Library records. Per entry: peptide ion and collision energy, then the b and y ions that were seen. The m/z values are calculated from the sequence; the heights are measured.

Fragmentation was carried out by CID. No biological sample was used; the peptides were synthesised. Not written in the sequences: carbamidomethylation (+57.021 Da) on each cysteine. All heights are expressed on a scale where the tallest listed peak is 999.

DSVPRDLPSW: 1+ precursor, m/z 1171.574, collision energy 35
```text
1. 389.182 : 10 y3
2. 399.187 : 1 b4
3. 502.266 : 5 y4
4. 555.289 : 59 b5
5. 617.293 : 1 y5
6. 670.315 : 98 b6
7. 773.394 : 3 y6
8. 783.400 : 36 b7
9. 870.447 : 130 y7
10. 880.452 : 3 b8
11. 967.484 : 30 b9
12. 969.515 : 25 y8
13. 1056.547 : 999 y9
```

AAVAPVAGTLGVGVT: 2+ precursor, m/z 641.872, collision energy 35
```text
1. 219.134 : 8 y2
2. 242.150 : 175 b3
3. 276.155 : 98 y3
4. 313.187 : 400 b4
5. 375.224 : 31 y4
6. 410.240 : 35 b5
7. 432.245 : 248 y5
8. 509.308 : 789 b6
9. 545.329 : 135 y6
10. 580.345 : 450 b7
11. 637.367 : 2 b8
12. 646.377 : 8 y7
13. 703.398 : 441 y8
14. 738.414 : 118 b9
15. 774.436 : 999 y9
16. 851.499 : 460 b10
17. 873.504 : 17 y10
18. 908.520 : 72 b11
19. 970.557 : 642 y11
20. 1007.588 : 511 b12
21. 1041.594 : 379 y12
22. 1064.610 : 387 b13
23. 1140.662 : 3 y13
24. 1163.678 : 158 b14
```

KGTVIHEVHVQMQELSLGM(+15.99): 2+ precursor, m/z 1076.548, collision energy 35
```text
1. 336.159 : 8 y3
2. 386.240 : 6 b4
3. 423.191 : 25 y4
4. 499.324 : 22 b5
5. 501.280 : 4 b9 2+
6. 536.275 : 24 y5
7. 550.814 : 7 b10 2+
8. 614.844 : 12 b11 2+
9. 636.383 : 34 b6
10. 665.317 : 16 y6
11. 680.364 : 6 b12 2+
12. 694.339 : 3 y12 2+
13. 744.393 : 33 b13 2+
14. 765.425 : 47 b7
15. 793.376 : 17 y7
16. 808.914 : 89 b14 2+
17. 827.390 : 9 y14 2+
18. 864.494 : 105 b8
19. 865.456 : 244 b15 2+
20. 908.972 : 229 b16 2+
21. 924.417 : 18 y8
22. 933.466 : 5 y16 2+
23. 965.514 : 361 b17 2+
24. 983.990 : 22 y17 2+
25. 994.025 : 384 b18 2+
26. 1001.553 : 107 b9
27. 1012.501 : 999 y18 2+
28. 1052.475 : 55 y9
```

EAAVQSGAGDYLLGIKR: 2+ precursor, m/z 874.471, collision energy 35
```text
1. 272.124 : 71 b3
2. 303.214 : 93 y2
3. 371.193 : 59 b4
4. 416.298 : 50 y3
5. 473.319 : 341 y4
6. 489.293 : 8 y8 2+
7. 499.251 : 87 b5
8. 553.322 : 15 y10 2+
9. 581.833 : 27 y11 2+
10. 586.283 : 260 b6
11. 586.404 : 260 y5
12. 625.349 : 119 y12 2+
13. 643.305 : 22 b7
14. 689.378 : 283 y13 2+
15. 699.488 : 164 y6
16. 714.342 : 62 b8
17. 738.912 : 542 y14 2+
18. 771.363 : 37 b9
19. 774.431 : 258 y15 2+
20. 787.415 : 14 b16 2+
21. 862.551 : 999 y7
22. 886.390 : 58 b10
23. 977.578 : 136 y8
24. 1034.599 : 578 y9
25. 1049.453 : 42 b11
26. 1105.636 : 260 y10
27. 1162.537 : 667 b12
28. 1162.658 : 667 y11
29. 1249.690 : 846 y12
30. 1275.622 : 88 b13
31. 1332.643 : 17 b14
32. 1377.749 : 431 y13
33. 1445.727 : 85 b15
34. 1476.817 : 40 y14
35. 1547.854 : 14 y15
36. 1573.822 : 44 b16
37. 1618.891 : 4 y16
```

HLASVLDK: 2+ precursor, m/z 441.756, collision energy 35
```text
1. 147.113 : 62 y1
2. 205.113 : 1 b4 2+
3. 251.150 : 538 b2
4. 254.648 : 1 b5 2+
5. 262.140 : 98 y2
6. 281.166 : 1 y5 2+
7. 311.190 : 2 b6 2+
8. 322.187 : 34 b3
9. 373.226 : 3 y7 2+
10. 375.224 : 38 y3
11. 409.219 : 21 b4
12. 474.292 : 14 y4
13. 508.288 : 56 b5
14. 561.324 : 87 y5
15. 621.372 : 107 b6
16. 632.361 : 999 y6
17. 736.399 : 221 b7
18. 745.445 : 329 y7
```

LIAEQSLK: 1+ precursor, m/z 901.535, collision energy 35
```text
1. 298.213 : 27 b3
2. 347.229 : 200 y3
3. 427.255 : 294 b4
4. 475.287 : 366 y4
5. 555.314 : 215 b5
6. 604.330 : 280 y5
7. 642.346 : 584 b6
8. 675.367 : 999 y6
9. 755.430 : 629 b7
10. 788.451 : 140 y7
```

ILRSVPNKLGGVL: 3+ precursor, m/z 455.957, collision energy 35
```text
1. 132.102 : 32 y1
2. 227.175 : 17 b2
3. 231.170 : 7 y2
4. 235.658 : 1 b4 2+
5. 285.192 : 76 b5 2+
6. 288.192 : 4 y3
7. 333.719 : 56 b6 2+
8. 345.213 : 8 y4
9. 383.277 : 35 b3
10. 390.740 : 46 b7 2+
11. 399.248 : 999 y8 2+
12. 448.782 : 6 y9 2+
13. 458.297 : 1 y5
14. 470.309 : 14 b4
15. 492.298 : 1 y10 2+
16. 511.329 : 31 b9 2+
17. 539.840 : 21 b10 2+
18. 568.351 : 78 b11 2+
19. 569.377 : 588 b5
20. 570.348 : 364 y11 2+
21. 586.392 : 26 y6
22. 617.885 : 773 b12 2+
23. 626.890 : 82 y12 2+
24. 666.430 : 216 b6
25. 700.435 : 41 y7
26. 780.473 : 25 b7
27. 797.488 : 117 y8
28. 908.568 : 2 b8
29. 1021.652 : 1 b9
30. 1135.695 : 1 b11
```

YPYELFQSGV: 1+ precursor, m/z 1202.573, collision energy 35
```text
1. 390.198 : 382 y4
2. 424.187 : 39 b3
3. 537.267 : 59 y5
4. 553.229 : 242 b4
5. 650.351 : 333 y6
6. 666.313 : 428 b5
7. 779.393 : 60 y7
8. 813.382 : 684 b6
9. 941.440 : 999 b7
10. 942.457 : 96 y8
11. 1028.472 : 422 b8
12. 1039.510 : 118 y9
13. 1085.494 : 234 b9
```

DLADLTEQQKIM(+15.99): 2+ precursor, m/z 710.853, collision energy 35
```text
1. 229.118 : 68 b2
2. 279.137 : 236 y2
3. 300.155 : 76 b3
4. 396.700 : 2 y6 2+
5. 407.232 : 435 y3
6. 415.182 : 186 b4
7. 447.223 : 16 y7 2+
8. 503.766 : 16 y8 2+
9. 528.266 : 368 b5
10. 535.291 : 323 y4
11. 561.279 : 69 y9 2+
12. 571.788 : 174 b10 2+
13. 596.798 : 263 y10 2+
14. 628.330 : 116 b11 2+
15. 629.314 : 318 b6
16. 653.340 : 18 y11 2+
17. 663.349 : 369 y5
18. 758.357 : 174 b7
19. 792.392 : 398 y6
20. 886.415 : 200 b8
21. 893.440 : 664 y7
22. 1006.524 : 158 y8
23. 1014.474 : 373 b9
24. 1121.551 : 149 y9
25. 1142.569 : 355 b10
26. 1192.588 : 34 y10
27. 1255.653 : 999 b11
```

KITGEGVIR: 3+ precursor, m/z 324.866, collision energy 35
```text
1. 144.605 : 35 y2 2+
2. 172.121 : 6 b3 2+
3. 175.119 : 188 y1
4. 194.139 : 61 y3 2+
5. 222.650 : 257 y4 2+
6. 242.186 : 62 b2
7. 265.153 : 156 b5 2+
8. 288.203 : 843 y2
9. 293.663 : 79 b6 2+
10. 315.682 : 106 y6 2+
11. 343.198 : 737 b7 2+
12. 343.234 : 737 b3
13. 366.206 : 58 y7 2+
14. 387.271 : 999 y3
15. 400.255 : 147 b4
16. 422.748 : 17 y8 2+
17. 444.293 : 403 y4
18. 529.298 : 255 b5
19. 573.336 : 4 y5
20. 586.320 : 192 b6
21. 630.357 : 1 y6
22. 685.388 : 10 b7
```

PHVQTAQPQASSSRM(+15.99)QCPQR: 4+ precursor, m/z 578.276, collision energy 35
```text
1. 175.119 : 2 y1
2. 231.627 : 1 b4 2+
3. 235.119 : 10 b2
4. 317.669 : 39 b6 2+
5. 331.157 : 1 y7 3+
6. 334.187 : 4 b3
7. 344.663 : 1 y5 2+
8. 360.168 : 2 y8 3+
9. 381.698 : 122 b7 2+
10. 389.178 : 1 y9 3+
11. 400.230 : 7 y3
12. 418.181 : 2 y6 2+
13. 418.189 : 2 y10 3+
14. 430.225 : 8 b8 2+
15. 441.868 : 5 y11 3+
16. 462.246 : 24 b4
17. 484.554 : 2 y12 3+
18. 494.254 : 44 b9 2+
19. 496.232 : 14 y7 2+
20. 516.905 : 999 y13 3+
21. 529.773 : 55 b10 2+
22. 539.748 : 10 y8 2+
23. 541.595 : 12 b15 3+
24. 559.591 : 65 y14 3+
25. 563.294 : 32 b5
26. 583.264 : 1 y9 2+
27. 583.270 : 1 y15 3+
28. 616.805 : 15 b12 2+
29. 626.780 : 108 y10 2+
30. 634.331 : 48 b6
31. 637.625 : 7 b17 3+
32. 659.639 : 2 y17 3+
33. 660.321 : 2 b13 2+
34. 662.298 : 152 y11 2+
35. 688.320 : 3 y5
36. 692.662 : 3 y18 3+
37. 712.662 : 1 b19 3+
38. 726.328 : 21 y12 2+
39. 738.348 : 6 y19 3+
40. 738.371 : 6 b14 2+
41. 762.389 : 258 b7
42. 774.854 : 583 y13 2+
43. 835.355 : 1 y6
44. 838.883 : 40 y14 2+
45. 859.442 : 2 b8
46. 874.402 : 1 y15 2+
47. 875.918 : 2 b16 2+
48. 987.501 : 2 b9
49. 988.955 : 2 y17 2+
50. 991.456 : 1 y7
51. 1058.538 : 1 b10
52. 1145.570 : 1 b11
```